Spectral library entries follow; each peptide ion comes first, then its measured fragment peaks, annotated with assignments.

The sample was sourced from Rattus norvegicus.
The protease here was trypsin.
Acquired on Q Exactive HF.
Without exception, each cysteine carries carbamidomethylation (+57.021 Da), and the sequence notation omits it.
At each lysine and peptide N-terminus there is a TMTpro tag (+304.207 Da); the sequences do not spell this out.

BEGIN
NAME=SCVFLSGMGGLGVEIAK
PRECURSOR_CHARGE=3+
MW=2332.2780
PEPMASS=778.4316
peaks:
(798.4135,100) (b4+)
(911.4976,80) (b5+)
(522.3569,78) (y2+)
(451.3198,66) (y1+)
(764.4836,58) (y4+)
(651.3463,53) (b3+)
(1037.5404,43) (b7-H2O+)
(1055.5511,42) (b7+)
(635.4411,40) (y3+)
(998.5298,33) (b6+)
(920.5734,33) (y6+)
(120.0807,31) (imm(F))
(1555.9100,30)
(1300.6344,26) (b10+)
(1358.8030,26)
(1243.6125,20) (b9+)
(1186.5916,19) (b8+)
(980.5168,19) (b6-H2O+)
(1471.8870,17)
(1584.9719,13)
(110.0712,13)
(552.2766,12) (b2+)
(863.5515,11) (y5+)
(305.2144,10) (intact tag)
(611.3438,10)
(1282.6244,10) (b10-H2O+)
(1470.7394,9) (b12+)
(746.4734,9) (y4-H2O+)
(1452.7283,9) (b12-H2O+)
(323.2249,9)
(136.0756,8)
(230.1701,8)
(770.4183,7) (a4+)
(1960.1512,7)
(1244.6877,7)
(1413.7170,6) (b11+)
(1698.0557,6)
(1221.7506,6)
(418.2984,6)
(503.2277,6)
(233.1801,6)
(1158.5940,6) (a8+)
(388.2879,6)
(348.2564,6)
(798.5397,6)
(665.4391,6)
(1330.8087,6)
(650.8203,6)
(1225.5999,5) (b9-H2O+)
(286.1400,5) (internal-GVE)
(157.0971,5) (internal-GV)
(390.1436,5)
(229.1182,5) (internal-VE)
(542.2390,5)
(1147.7014,4) (y9+)
(392.2461,4) (b1+)
(263.1389,4)
(883.5026,4) (a5+)
(159.0915,4)
(440.2826,4)
(1680.8395,4) (b14-H2O+)
(215.1389,3)
(1350.7355,3)
(1523.8047,3)
END
Confidence: 99%

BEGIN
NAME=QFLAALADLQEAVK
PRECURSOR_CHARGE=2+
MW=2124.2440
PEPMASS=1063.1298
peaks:
(2125.2495,100) (p+)
(835.4992,52) (b5+)
(451.3197,48) (y1+)
(764.4625,44) (b4+)
(1134.6475,37) (b8+)
(693.4253,36) (b3+)
(948.5833,34) (b6+)
(1968.1261,32)
(433.2726,30) (b1+)
(580.3410,26) (b2+)
(750.4680,24) (y4+)
(621.4252,23) (y3+)
(991.6107,20) (y6+)
(1965.1168,20)
(1177.6747,19) (y8+)
(1019.6210,19) (b7+)
(550.3882,18) (y2+)
(138.0549,15)
(1247.7325,15) (b9+)
(1106.6378,14) (y7+)
(1361.7968,14) (y10+)
(1504.8329,14) (b11+)
(1432.8336,13) (y11+)
(1290.7593,13) (y9+)
(878.5264,12) (y5+)
(305.2143,12) (intact tag)
(637.3840,11)
(1575.8715,11) (b12+)
(1375.7908,11) (b10+)
(230.1700,11)
(670.3550,10)
(801.3954,9)
(508.3414,9)
(204.0865,8)
(665.4307,8) (a3+)
(1223.5565,8)
(1675.9453,8) (y13-NH3+)
(233.1801,7)
(1692.9813,7) (y13+)
(552.3461,7) (a2+)
(110.0711,6)
(1545.9176,6) (y12+)
(405.2777,6) (a1+)
(2107.2402,5)
(168.0654,5)
(1266.5968,4)
(1293.5743,4)
(388.2885,4)
(564.2578,4)
(1947.0917,4)
(861.4969,4) (y5-NH3+)
(232.1767,4)
(920.5880,4) (a6+)
(1110.4712,4)
(1951.1110,3)
(736.4669,3) (a4+)
(539.3146,3)
(186.0759,3)
(807.5054,3) (a5+)
(274.0920,3)
(732.4583,3) (y4-H2O+)
(136.0756,3)
(120.0807,3) (imm(F))
(773.4014,3)
END
Confidence: 99%

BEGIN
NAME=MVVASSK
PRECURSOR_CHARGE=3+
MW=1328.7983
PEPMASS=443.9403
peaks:
(535.3231,100) (b2+)
(436.2547,57) (b1+)
(634.3924,47) (b3+)
(451.3198,35) (y1+)
(538.3518,32) (y2+)
(625.3839,25) (y3+)
(696.4208,12) (y4+)
(705.4289,11) (b4+)
(507.3282,11) (a2+)
(589.3626,10)
(305.2143,9) (intact tag)
(408.2597,7) (a1+)
(678.4100,7) (y4-H2O+)
(520.3413,6) (y2-H2O+)
(147.0764,5) (internal-SS-CO)
(606.3971,4) (a3+)
(607.3718,4) (y3-H2O+)
(230.1702,4)
(534.3189,4)
(774.4498,3) (b5-H2O+)
(388.2881,3)
(348.2566,3)
(175.0712,3) (internal-SS)
(159.0764,3) (internal-AS)
(233.1801,2)
(435.2522,2)
(548.3364,2)
(633.3882,2)
(157.0607,2) (internal-SS-H2O)
(143.1179,2) (internal-VA-CO)
(450.3170,2)
(110.0712,1)
(113.0708,1)
(660.3992,1)
(232.1768,1)
(171.1127,1) (internal-VA)
(537.3492,1)
(635.3615,1)
(194.6475,1)
(240.1341,1)
(120.0807,1)
(624.3813,1)
END
Confidence: 99%